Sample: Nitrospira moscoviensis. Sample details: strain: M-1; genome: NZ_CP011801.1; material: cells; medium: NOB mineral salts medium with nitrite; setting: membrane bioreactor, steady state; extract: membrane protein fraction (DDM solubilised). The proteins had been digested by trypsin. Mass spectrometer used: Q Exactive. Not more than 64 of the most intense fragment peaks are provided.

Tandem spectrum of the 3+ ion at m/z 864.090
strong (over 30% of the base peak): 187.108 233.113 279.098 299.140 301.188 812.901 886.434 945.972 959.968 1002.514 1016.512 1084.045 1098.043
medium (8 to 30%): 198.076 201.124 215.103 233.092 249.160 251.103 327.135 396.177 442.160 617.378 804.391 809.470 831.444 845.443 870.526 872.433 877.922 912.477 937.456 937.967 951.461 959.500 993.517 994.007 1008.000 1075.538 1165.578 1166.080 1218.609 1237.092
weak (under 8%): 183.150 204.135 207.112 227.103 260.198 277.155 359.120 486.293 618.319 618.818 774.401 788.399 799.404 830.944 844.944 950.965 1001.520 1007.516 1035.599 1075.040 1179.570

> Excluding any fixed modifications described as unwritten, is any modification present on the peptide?
No, nothing to report.

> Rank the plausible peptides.
EVDTMRLRPHPYEFFLYYDV, probability 0.99

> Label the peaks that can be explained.
959.97 is b15^2+, 1016.51 is b16^2+, 279.10 is internal YD, 233.11 is y2, 886.43 is b14^2+, 299.14 is internal YY-28, 812.90 is b13^2+, 1098.04 is b17^2+, 251.10 is internal YD-28, 442.16 is internal YYD, 951.46 is b15-17^2+, 327.14 is internal YY, 877.92 is b14-17^2+, 804.39 is b13-17^2+, 1237.09 is b19^2+, 1218.61 is b10-17, 249.16 is internal LY-28, 215.10 is y2-18, 396.18 is y3, 201.12 is a2, 1001.52 is b8, 1179.57 is b18^2+, 277.16 is internal LY, 618.82 is b10^2+ isotope, 950.97 is b15-18^2+, 618.32 is b10^2+

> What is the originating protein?
Glutamine synthetase (glnA, A0A0K2G9R8), residues 450 to 469.

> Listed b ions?
b8, b10, b13, b14, b15, b16, b17, b18 and b19.

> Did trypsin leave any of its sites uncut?
Missed cleavage count: 1; located after R6.

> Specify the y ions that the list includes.
y2 and y3.